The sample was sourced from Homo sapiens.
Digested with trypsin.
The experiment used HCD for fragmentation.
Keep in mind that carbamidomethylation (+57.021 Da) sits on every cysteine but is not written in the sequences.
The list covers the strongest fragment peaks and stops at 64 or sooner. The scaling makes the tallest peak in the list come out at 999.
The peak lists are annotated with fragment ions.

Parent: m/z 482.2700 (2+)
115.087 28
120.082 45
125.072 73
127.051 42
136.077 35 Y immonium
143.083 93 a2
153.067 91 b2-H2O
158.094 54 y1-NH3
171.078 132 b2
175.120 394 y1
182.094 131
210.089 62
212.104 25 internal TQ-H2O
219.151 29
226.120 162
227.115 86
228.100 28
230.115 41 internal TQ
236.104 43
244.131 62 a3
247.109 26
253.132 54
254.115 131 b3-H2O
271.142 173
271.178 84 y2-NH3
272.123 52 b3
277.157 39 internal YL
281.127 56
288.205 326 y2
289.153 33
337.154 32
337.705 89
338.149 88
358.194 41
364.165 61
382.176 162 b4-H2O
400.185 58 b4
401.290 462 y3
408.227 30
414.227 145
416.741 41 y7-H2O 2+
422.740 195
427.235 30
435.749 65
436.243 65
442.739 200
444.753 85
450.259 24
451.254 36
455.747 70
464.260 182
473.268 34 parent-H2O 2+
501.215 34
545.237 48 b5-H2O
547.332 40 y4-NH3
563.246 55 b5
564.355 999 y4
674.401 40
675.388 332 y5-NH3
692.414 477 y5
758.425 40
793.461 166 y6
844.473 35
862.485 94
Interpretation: [Acetyl]-AGTQYLLR
Probability: 99%
Theoretical neutral mass: 962.5185 Da
Mass error: +7.2 ppm
Share of listed intensity explained: 62%
Backbone bonds with an ion: 6 of 7
Protein match: Serpin B9 (SERPINB9, P50453)
Residues: 80-87
Observed mass: 962.525 Da
Residues the ladder does not order: A1-G2